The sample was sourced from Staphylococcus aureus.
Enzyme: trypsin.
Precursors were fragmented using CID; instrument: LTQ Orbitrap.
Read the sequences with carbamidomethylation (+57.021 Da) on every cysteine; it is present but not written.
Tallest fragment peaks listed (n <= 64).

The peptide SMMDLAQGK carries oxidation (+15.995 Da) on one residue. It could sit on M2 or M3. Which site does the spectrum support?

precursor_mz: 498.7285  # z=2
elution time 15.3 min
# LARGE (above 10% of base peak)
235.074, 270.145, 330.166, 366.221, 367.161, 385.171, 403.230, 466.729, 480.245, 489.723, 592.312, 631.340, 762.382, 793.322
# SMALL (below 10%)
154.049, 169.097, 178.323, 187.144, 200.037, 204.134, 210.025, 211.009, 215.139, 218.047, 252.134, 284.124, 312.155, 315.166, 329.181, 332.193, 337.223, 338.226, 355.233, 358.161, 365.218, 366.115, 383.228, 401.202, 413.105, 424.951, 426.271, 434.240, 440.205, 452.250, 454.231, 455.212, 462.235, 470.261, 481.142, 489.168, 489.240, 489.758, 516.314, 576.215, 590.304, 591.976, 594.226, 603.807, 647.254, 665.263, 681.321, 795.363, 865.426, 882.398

Localization to M2 is in line with b2 at 235.074 and y7 at 762.382; localization to M3 is not. The modification is located at M2, i.e. SM[Oxidation]MDLAQGK.

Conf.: almost certain, 99%
Labelled peaks: 204.13 y2, 332.19 y3, 403.23 y4, 516.31 y5, 631.34 y6, 762.38 y7, 455.21 y8++, 235.07 b2, 366.12 b3, 481.14 b4, 594.23 b5, 665.26 b6, 793.32 b7, 315.17 y3-NH3, 576.22 b5-H2O, 647.25 b6-H2O, 466.73 p-CH4SO++, 489.72 p-H2O++